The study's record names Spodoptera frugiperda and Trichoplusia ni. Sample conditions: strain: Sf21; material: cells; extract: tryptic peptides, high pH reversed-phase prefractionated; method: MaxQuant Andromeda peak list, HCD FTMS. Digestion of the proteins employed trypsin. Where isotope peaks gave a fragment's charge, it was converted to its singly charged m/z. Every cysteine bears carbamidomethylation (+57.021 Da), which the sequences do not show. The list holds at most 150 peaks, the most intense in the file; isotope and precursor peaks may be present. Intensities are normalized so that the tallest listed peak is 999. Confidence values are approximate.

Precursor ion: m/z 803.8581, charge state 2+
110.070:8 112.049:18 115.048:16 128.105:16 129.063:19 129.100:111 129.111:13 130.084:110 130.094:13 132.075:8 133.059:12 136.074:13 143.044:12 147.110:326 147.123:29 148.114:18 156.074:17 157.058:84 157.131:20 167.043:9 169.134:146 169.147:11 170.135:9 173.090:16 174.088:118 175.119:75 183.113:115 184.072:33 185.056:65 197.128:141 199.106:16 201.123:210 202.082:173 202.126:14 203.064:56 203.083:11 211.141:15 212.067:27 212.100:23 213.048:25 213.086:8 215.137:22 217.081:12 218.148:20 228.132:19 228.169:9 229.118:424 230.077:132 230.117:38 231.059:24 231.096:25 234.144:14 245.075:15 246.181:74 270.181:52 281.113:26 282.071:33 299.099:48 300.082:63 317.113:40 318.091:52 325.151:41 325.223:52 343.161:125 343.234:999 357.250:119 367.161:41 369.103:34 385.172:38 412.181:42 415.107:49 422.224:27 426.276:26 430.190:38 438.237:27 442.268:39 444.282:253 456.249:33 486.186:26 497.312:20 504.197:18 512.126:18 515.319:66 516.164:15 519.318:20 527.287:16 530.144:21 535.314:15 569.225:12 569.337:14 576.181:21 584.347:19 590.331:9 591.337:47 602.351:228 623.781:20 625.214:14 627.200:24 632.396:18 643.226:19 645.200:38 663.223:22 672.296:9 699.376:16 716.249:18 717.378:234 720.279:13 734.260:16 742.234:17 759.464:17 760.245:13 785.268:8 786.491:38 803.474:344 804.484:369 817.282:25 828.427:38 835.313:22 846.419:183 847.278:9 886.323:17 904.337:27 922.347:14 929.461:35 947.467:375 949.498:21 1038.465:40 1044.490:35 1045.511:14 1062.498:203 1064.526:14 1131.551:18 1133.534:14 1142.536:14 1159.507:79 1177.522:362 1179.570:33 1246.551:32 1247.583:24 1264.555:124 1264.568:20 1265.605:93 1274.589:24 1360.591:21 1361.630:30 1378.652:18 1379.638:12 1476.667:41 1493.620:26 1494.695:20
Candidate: LDNSN(deam)DTEDSATPVK - confident, 99%
Modifications: deamidation on N5; Precursor error: +0.7 ppm; Intensity explained: 64%; Cleavages seen: 14 of 14; Residues the ladder does not order: none
Interpreted peaks: 147.110 -> y1, 246.181 -> y2, 343.234 -> y3, 444.282 -> y4, 515.319 -> y5, 602.351 -> y6, 717.378 -> y7, 846.419 -> y8, 947.467 -> y9, 1062.498 -> y10, 1177.522 -> y11, 1264.555 -> y12, 1493.620 -> y14, 229.118 -> b2, 343.161 -> b3, 430.190 -> b4, 130.084 -> y1-17, 228.169 -> y2-18, 325.223 -> y3-18, 497.312 -> y5-18, 929.461 -> y9-18, 1044.490 -> y10-18, 1159.507 -> y11-18, 1246.551 -> y12-18, 623.781 -> y12-18(2+), 1360.591 -> y13-18, 325.151 -> b3-18, 412.181 -> b4-18, 643.226 -> b6-17, 201.123 -> a2, 169.134 -> int. PV-28, 173.090 -> int. AT, 174.088 -> int. NS-28, 184.072 -> int. NS-18, 185.056 -> int. SN(deam)-18, 197.128 -> int. PV, 199.106 -> int. TP, 202.082 -> int. NS, 203.064 -> int. SN(deam), 213.086 -> int. TE-18, 217.081 -> int. DT, 230.077 -> int. DN, 231.059 -> int. N(deam)D, 231.096 -> int. TE, 245.075 -> int. ED, 300.082 -> int. SN(deam)D-18, 318.091 -> int. SN(deam)D, 148.114 -> y1+i, 170.135 -> int. PV-28+i, 202.126 -> a2+i, 203.083 -> int. NS+i